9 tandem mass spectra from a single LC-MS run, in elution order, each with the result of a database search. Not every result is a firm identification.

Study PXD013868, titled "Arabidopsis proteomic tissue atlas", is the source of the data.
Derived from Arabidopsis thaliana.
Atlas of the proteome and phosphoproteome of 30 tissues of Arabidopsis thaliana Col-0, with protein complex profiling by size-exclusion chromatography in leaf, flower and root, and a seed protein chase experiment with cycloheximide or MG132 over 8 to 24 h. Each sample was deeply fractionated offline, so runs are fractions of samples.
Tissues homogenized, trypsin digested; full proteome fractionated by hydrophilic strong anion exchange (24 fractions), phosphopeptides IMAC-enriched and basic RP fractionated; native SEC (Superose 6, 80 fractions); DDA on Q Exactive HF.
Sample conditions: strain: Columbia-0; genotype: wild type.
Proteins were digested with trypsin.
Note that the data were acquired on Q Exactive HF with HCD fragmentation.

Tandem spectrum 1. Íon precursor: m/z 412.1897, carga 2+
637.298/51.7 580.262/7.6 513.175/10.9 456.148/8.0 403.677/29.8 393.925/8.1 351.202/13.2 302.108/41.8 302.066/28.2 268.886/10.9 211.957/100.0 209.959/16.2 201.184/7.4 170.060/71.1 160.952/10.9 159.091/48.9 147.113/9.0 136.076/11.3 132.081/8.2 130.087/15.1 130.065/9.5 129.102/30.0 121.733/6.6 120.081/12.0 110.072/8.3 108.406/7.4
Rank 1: WGNDGFK
Match confidence: very likely, 90%
Monoisotopic mass: 822.3661 Da; Share of listed intensity explained: 41%; Protein: Bifunctional TENA-E protein (TENA_E, Q9ASY9); Protein's organism: Arabidopsis thaliana; Stretches of unproven order: N3-D4, G5-F6
Identified fragments: y1+ 147.113, y3+ 351.202, y5+ 580.262, y6+ 637.298, y1-H2O+ 129.102, y1-NH3+ 130.087, b4-NH3+ 456.148, b5-NH3+ 513.175, prec-NH3++ 403.677, F immonium 120.081, W immonium 159.091

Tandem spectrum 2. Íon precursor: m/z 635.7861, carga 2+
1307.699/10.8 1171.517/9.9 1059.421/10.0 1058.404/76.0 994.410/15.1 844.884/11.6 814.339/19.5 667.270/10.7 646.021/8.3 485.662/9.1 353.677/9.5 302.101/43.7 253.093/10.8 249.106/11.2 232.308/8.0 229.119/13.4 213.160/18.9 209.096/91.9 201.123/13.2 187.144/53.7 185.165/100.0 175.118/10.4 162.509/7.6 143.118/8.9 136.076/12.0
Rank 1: VIDEFDEM[Oxidation]TR
Match confidence: likely, 80%
Other possibilities: another sequence or form - long shot, 20%
Identified fragments: y1+ 175.118, y5+ 667.270, y6+ 814.339, y8+ 1058.404, b2+ 213.160, y8-CH4SO+ 994.410, a2+ 185.165

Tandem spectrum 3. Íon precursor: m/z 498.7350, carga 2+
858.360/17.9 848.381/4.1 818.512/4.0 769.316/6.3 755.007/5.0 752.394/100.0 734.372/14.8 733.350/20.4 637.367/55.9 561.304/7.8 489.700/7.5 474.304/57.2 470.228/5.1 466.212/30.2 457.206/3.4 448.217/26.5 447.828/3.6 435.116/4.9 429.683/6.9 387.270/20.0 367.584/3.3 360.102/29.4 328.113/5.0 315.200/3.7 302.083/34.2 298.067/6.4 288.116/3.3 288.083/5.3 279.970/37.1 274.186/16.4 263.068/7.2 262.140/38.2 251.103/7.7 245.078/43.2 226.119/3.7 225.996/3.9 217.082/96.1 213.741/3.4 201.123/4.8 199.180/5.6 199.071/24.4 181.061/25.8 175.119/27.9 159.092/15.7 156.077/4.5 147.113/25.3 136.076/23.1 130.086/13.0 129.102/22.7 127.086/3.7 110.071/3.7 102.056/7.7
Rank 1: DEDYSLVR
Match confidence: near certain, 99%
Monoisotopic mass: 995.4560 Da; Share of listed intensity explained: 51%; Stretches of unproven order: D1-E2
Identified fragments: y1+ 175.119, y2+ 274.186, y3+ 387.270, y4+ 474.304, y5+ 637.367, y6+ 752.394, b2+ 245.078, b3+ 360.102, a2+ 217.082, int SL 201.123, int YS 251.103, E immonium 102.056, Y immonium 136.076

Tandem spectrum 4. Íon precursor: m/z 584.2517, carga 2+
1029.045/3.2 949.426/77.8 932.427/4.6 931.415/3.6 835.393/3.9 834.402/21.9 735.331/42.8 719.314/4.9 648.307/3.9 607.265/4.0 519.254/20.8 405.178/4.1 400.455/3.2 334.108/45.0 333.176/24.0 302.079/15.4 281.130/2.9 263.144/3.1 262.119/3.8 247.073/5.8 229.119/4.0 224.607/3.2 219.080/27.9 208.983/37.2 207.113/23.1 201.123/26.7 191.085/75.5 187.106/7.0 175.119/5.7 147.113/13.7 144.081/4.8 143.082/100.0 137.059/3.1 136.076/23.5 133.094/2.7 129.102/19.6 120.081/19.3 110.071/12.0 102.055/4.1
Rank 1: SMDVSEWGEK
Match confidence: near certain, 99%
Monoisotopic mass: 1166.4914 Da; Share of listed intensity explained: 55%; Stretches of unproven order: S1-M2, S5-E6, G8-E9
Identified fragments: y1+ 147.113, y3+ 333.176, y4+ 519.254, y6+ 735.331, y7+ 834.402, y8+ 949.426, b2+ 219.080, b3+ 334.108, y1-H2O+ 129.102, y8-H2O+ 931.415, a2+ 191.085, int VS 187.106, int MD 247.073, E immonium 102.055

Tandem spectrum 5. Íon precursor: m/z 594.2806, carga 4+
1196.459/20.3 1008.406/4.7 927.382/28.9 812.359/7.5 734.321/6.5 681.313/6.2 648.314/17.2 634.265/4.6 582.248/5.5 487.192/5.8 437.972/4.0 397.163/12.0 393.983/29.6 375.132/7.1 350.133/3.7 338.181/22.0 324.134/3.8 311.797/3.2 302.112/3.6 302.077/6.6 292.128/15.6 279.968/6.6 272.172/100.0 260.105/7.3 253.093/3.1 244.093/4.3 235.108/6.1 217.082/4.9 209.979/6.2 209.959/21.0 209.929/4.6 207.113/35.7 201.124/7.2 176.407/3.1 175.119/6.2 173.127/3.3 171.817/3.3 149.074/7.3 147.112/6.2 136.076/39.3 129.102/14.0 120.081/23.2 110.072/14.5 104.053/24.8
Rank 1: not identified

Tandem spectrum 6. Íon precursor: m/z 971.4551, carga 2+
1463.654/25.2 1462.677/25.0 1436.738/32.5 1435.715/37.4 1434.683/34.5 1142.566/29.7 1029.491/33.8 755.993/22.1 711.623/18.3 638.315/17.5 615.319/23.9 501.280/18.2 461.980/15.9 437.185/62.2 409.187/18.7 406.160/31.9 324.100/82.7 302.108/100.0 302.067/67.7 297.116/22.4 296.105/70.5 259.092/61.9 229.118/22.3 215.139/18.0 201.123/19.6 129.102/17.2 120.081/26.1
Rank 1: C[Carbamidomethyl]YIAYEIDIADNPSAAR
Match confidence: very likely, 90%
Monoisotopic mass: 1940.8938 Da; Share of listed intensity explained: 36%; Stretches of unproven order: C1-Y2, Y5-I7, D8-D11, P13-R17
Identified fragments: y5+ 501.280, y6+ 615.319, y10+ 1029.491, y13+ 1434.683, b2+ 324.100, b3+ 437.185, a2+ 296.105, a3+ 409.187

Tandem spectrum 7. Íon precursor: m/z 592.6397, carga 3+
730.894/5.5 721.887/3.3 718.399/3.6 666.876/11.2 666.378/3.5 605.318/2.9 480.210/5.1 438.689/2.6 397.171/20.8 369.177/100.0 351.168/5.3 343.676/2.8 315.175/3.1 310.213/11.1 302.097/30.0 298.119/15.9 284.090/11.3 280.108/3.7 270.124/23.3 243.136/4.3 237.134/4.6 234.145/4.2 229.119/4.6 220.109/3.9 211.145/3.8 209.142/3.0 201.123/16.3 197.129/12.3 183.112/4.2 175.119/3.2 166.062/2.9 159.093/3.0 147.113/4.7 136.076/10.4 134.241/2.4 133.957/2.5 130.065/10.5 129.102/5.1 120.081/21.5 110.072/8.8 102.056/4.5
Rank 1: EWEGSVLEKIEELSK
Match confidence: very likely, 90%
Monoisotopic mass: 1774.8989 Da; Share of listed intensity explained: 14%; Stretches of unproven order: E1-W2, G4-K9, E11-L13
Identified fragments: y1+ 147.113, y2+ 234.145, y5+ 605.318, y6+ 718.399, y12++ 666.378, y13++ 730.894, y1-H2O+ 129.102, y13-H2O++ 721.887, b2-H2O+ 298.119, a1+ 102.056, W immonium 159.093

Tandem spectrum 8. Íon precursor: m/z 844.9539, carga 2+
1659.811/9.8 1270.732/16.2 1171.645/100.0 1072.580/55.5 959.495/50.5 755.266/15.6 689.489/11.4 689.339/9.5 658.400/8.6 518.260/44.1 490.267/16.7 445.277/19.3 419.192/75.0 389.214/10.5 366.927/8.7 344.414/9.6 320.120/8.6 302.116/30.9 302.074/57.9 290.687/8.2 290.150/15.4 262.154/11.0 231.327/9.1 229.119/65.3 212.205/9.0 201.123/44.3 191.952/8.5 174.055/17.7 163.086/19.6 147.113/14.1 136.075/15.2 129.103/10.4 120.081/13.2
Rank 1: MSVTVVGTVEGGRAPTK
Match confidence: very likely, 85%
Other possibilities: another sequence or form - long shot, 15%
Monoisotopic mass: 1687.8927 Da; Share of listed intensity explained: 42%; Stretches of unproven order: M1-T4, G7-T16
Identified fragments: y1+ 147.113, y11+ 1072.580, y12+ 1171.645, y13+ 1270.732, b4+ 419.192, b5+ 518.260, y1-H2O+ 129.103, a3+ 290.150, a5+ 490.267

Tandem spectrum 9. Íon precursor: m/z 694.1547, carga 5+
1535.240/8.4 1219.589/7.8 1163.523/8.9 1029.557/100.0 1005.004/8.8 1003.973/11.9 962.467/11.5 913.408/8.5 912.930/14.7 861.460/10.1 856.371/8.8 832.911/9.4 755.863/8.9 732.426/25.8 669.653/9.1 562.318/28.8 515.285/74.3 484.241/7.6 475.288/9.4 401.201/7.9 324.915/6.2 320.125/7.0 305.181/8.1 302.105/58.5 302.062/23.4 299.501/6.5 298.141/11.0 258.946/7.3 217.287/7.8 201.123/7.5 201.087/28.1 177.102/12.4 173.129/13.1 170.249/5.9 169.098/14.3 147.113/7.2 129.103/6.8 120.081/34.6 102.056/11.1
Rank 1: none found